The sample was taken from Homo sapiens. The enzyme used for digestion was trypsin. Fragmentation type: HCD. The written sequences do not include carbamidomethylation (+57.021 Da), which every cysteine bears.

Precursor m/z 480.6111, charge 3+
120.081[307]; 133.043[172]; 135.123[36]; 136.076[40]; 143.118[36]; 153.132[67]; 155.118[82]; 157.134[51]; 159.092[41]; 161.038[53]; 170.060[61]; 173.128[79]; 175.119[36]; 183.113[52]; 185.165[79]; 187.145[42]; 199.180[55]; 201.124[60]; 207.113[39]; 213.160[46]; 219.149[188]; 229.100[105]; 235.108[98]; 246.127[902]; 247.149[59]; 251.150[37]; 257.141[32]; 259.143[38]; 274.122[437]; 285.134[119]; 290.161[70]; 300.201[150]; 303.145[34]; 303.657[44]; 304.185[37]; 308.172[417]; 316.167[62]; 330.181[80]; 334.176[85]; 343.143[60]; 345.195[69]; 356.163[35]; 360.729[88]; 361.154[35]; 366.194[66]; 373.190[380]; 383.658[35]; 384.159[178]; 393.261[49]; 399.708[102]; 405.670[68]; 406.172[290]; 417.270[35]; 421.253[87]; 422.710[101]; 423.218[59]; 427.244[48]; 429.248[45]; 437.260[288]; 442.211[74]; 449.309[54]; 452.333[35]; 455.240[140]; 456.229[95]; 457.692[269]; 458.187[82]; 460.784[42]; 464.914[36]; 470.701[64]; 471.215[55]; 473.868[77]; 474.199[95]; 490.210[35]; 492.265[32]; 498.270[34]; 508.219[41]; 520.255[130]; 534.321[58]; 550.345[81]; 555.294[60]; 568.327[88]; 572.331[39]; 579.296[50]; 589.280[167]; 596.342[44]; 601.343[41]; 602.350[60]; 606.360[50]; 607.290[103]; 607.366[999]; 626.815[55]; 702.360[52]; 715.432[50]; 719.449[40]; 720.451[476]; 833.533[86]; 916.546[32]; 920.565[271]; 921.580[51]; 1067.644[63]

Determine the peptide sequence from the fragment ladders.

The precursor appears at m/z 480.6111 with charge 3+; its neutral mass is 1438.811 Da.

Reading the y ions from the C-terminus, with water plus a proton (19.018) as the start:
y1 153.132: +134.114 = K(+6.02)
y2 300.201: +147.069 = F
y3 437.260: +137.059 = H
y4 550.345: +113.085 = L/I
y5 607.366: +57.021 = G
y6 720.451: +113.085 = L/I
y7 833.533: +113.082 = L/I
y8 920.565: +87.032 = S
What remains between the final y ion and the whole peptide (MH+)? 519.25 = a gap, left open

We read the b series from the N-terminus, starting from a proton (1.007):
b2 274.122: +273.115 = a gap consistent with C(+57.02) + L/I, or S + W
b3 373.190: +99.068 = V
b4 520.255: +147.065 = F
b5 607.290: +87.035 = S

Together the steps give <gap 273.115>VFSLLGLHFK(+6), with each open stretch written as its mass. L stands for leucine or isoleucine, which have the same mass.

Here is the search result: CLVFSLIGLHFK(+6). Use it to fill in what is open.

C(cam)L weighs 273.115, for the gap of 273.115.
Calculated mass 1438.810 Da; observed 1438.811 Da.

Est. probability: 0.99
Assigned peaks: y1 = 153.132 | y2 = 300.201 | y3 = 437.260 | y4 = 550.345 | y5 = 607.366 | y5^2 = 304.185 | y6 = 720.451 | y6^2 = 360.729 | y7 = 833.533 | y7^2 = 417.270 | y8 = 920.565 | y8^2 = 460.784 | y9^2 = 534.321 | b2 = 274.122 | b3 = 373.190 | b4 = 520.255 | b5 = 607.290 | y1-18 = 135.123 | b5-18 = 589.280 | b6-18 = 702.360 | a1 = 133.043 | a2 = 246.127 | a3 = 345.195 | a4 = 492.265 | a5 = 579.296 | internal SL-28 = 173.128 | internal SL-18 = 183.113 | internal LV-28 = 185.165 | internal SL = 201.124 | internal FS-28 = 207.113 | internal LV = 213.160 | internal VF-28 = 219.149 | internal FS = 235.108 | internal VF = 247.149 | internal LH = 251.150 | internal HF-28 = 257.141 | internal HF = 285.134 | internal GLH = 308.172 | internal VFS-18 = 316.167 | internal VFS = 334.176 | internal IGLH = 421.253 | internal GLHF = 455.240 | imm F = 120.081 | y8 isotope = 921.580